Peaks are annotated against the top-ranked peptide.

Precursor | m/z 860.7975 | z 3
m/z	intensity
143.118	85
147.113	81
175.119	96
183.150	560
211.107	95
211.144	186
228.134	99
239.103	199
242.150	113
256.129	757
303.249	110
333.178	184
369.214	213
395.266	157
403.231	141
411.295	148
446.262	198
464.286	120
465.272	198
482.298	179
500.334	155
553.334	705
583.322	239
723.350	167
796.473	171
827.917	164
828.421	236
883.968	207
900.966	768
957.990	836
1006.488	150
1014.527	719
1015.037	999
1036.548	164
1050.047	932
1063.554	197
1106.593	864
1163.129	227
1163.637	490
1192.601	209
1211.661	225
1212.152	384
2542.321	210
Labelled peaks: no ion series assigned
Proposed peptides: no confident match

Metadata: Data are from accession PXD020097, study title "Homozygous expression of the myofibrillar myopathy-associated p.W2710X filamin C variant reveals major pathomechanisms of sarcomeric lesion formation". Organism: Mus musculus. Sample conditions: material: soleus muscle fiber sarcoplasm, laser-microdissected; extract: tryptic digest. Protease used: trypsin. Mass spectrometer: Q Exactive.